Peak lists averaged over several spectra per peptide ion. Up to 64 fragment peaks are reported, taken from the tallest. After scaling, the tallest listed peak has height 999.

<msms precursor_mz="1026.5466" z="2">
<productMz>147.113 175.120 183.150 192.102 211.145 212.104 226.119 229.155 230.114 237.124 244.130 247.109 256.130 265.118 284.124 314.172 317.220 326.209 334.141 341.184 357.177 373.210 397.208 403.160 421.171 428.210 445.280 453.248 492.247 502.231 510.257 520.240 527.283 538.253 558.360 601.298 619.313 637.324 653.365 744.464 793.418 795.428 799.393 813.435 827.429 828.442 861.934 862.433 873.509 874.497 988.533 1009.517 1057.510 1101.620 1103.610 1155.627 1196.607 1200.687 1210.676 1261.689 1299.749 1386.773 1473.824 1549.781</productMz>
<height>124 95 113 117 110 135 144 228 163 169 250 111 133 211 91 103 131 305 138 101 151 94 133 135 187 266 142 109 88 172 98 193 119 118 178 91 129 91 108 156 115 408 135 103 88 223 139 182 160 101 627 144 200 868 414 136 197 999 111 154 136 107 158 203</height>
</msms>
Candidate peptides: {"GEKYTSSVVIDESVIQGIK": "confident"}
Elemental formula: C90H150N22O32
Theoretical neutral mass: 2051.0787 Da
Intensity explained: 33%
Backbone bonds with an ion: 12 of 18
Source protein: Acetate kinase (ackA, P0A6A3)
Position in protein: 96-114
Explained peaks: 147.113 y1, 317.220 y3, 445.280 y4, 558.360 y5, 744.464 y7, 873.509 y8, 988.533 y9, 1101.620 y10, 1200.687 y11, 1299.749 y12, 1386.773 y13, 1473.824 y14, 373.210 internal SSVV

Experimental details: The material is from Escherichia coli. The fragmentation method was HCD.